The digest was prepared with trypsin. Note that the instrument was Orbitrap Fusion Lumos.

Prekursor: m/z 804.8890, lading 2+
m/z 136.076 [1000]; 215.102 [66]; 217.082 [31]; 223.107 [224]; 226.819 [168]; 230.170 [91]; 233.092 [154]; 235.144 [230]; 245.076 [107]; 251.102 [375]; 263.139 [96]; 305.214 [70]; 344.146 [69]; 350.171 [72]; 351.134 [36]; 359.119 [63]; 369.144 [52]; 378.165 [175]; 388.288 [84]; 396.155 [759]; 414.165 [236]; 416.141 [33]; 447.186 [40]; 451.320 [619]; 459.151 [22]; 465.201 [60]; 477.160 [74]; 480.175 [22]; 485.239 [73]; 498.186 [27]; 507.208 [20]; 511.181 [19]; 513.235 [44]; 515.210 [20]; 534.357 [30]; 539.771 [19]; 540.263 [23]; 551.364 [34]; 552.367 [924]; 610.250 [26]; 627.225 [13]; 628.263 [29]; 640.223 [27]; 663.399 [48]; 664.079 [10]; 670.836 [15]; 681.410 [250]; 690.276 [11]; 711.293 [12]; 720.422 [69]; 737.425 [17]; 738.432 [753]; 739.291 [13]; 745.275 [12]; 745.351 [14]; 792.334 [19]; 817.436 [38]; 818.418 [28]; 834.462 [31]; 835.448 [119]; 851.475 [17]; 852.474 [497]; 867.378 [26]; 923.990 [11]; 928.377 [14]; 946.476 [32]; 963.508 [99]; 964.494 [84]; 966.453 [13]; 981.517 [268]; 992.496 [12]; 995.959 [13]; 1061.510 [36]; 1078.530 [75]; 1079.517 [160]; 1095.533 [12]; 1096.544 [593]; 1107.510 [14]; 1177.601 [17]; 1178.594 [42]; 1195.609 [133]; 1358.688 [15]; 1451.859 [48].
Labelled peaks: immonium Y (136.076); internal VD (215.102); internal DE-CO (217.082); a2+ (223.107); b2-H2O+ (233.092); internal YV-CO (235.144); internal DE (245.076); b2+ (251.102); internal YV (263.139); cleaved tag (305.214); internal VDE (344.146); internal SYV (350.171); internal DEN (359.119); internal YVD (378.165); b3-H2O+ (396.155); b3+ (414.165); internal DENG (416.141); y1+ (451.320); internal SYVD (465.201); a4+ (485.239); internal YVDE (507.208); b4+ (513.235); y2-H2O+ (534.357); y7-H2O++ (539.771); y7-NH3++ (540.263); y2+ (552.367); b5-H2O+ (610.250); b5+ (628.263); y3-H2O+ (663.399); y9-H2O++ (670.836); y3+ (681.410); y4-H2O+ (720.422); y4+ (738.432); b6-H2O+ (739.291); y5-H2O+ (834.462); y5-NH3+ (835.448); y5+ (852.474); b8+ (928.377); y6-H2O+ (963.508); y6-NH3+ (964.494); y6+ (981.517); y7-H2O+ (1078.530); y7-NH3+ (1079.517); y7+ (1096.544); y8-H2O+ (1177.601); y8-NH3+ (1178.594); y8+ (1195.609)
Candidates, best first:
  YSYVDENGETK[TMTpro]	99%
Mods: a TMTpro tag on K11 | Theoretical neutral mass: 1607.7640 Da | Mass error: -0.3 ppm | Matched intensity: 89% | Bonds covered: 9 of 10 | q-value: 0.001 | Precursor neutral mass: 1607.763 Da | Residues whose order the peaks leave open: Y1-S2